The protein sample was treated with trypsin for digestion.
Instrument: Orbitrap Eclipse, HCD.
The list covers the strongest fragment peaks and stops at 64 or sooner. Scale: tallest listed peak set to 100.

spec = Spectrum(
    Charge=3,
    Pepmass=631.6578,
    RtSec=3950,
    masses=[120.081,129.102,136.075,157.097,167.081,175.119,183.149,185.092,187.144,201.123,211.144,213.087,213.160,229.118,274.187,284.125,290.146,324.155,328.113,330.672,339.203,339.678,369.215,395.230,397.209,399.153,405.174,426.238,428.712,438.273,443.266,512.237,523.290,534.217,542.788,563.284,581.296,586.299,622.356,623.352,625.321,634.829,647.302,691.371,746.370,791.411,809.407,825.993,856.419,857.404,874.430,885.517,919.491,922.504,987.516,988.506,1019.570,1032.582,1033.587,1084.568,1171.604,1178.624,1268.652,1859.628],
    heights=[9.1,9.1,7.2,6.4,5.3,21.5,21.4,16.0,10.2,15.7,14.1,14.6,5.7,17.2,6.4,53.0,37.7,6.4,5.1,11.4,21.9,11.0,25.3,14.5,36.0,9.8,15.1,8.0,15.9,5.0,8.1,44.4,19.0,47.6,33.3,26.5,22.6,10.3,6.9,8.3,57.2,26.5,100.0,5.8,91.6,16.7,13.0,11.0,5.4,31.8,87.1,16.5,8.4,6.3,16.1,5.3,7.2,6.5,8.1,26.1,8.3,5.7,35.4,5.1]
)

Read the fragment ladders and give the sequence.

The precursor has m/z 631.6578 and charge 3+, which gives a neutral mass of 1891.952 Da.

Stepping through the y ions from the C-terminus, beginning from water plus a proton (19.018):
y1 175.119: +156.101 = R
y2 290.146: +115.027 = D
y3 405.174: +115.028 = D
y4 534.217: +129.043 = E
y5 647.302: +113.085 = L/I
y6 746.370: +99.068 = V
y7 874.430: +128.060 = Q
y8 987.516: +113.086 = L/I
y9 1084.568: +97.052 = P
y10 1171.604: +87.036 = S
y11 1268.652: +97.048 = P
Last y -> MH+ (whole peptide): 624.31 = residues not identified by this step

b-ion ladder, read starting at the N-terminus, from a single proton (1.007):
b2 229.118: +228.111 = perhaps D + L/I, or E + V, or M + P (order unknown)
b(n) 512.237: +283.119 = perhaps P + W (order unknown)
b(n) 625.321: +113.084 = L/I
b(n) 809.407: +184.086 = perhaps P + S (order unknown)

From these steps alone: [228.111 Da][283.119 Da]LPSPLQVLEDDR. Leu and Ile weigh the same, so both are written L.

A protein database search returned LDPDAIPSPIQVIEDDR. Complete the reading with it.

228.111: LD, 228.111 by calculation
283.119: PDA, 283.117 by calculation
Peptide mass: 1891.953 Da (calculated).

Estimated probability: 99%
Fragment matches:
mz,ion
157.10,internal PS-CO
167.08,internal PS-H2O
175.12,y1
183.15,internal IP-CO
185.09,internal PS
201.12,a2
211.14,internal IP
213.09,internal DP
213.16,internal VI
229.12,b2
284.13,internal PDA
290.15,y2
324.16,y5 2+
328.11,internal DPD
339.20,internal PIQ
369.22,internal AIPS
395.23,internal IPSP
397.21,internal PDAI
399.15,internal DPDA
405.17,y3
426.24,internal SPIQ
428.71,y7-H2O 2+
438.27,internal PIQV
512.24,b5
523.29,internal PSPIQ
534.22,y4
542.79,y9 2+
581.30,internal PDAIPS
586.30,y10 2+
622.36,internal PSPIQV
625.32,b6
634.83,y11 2+
647.30,y5
691.37,y12 2+
746.37,y6
809.41,b8
856.42,y7-H2O
857.40,y7-NH3
874.43,y7
987.52,y8
1084.57,y9
1171.60,y10
1268.65,y11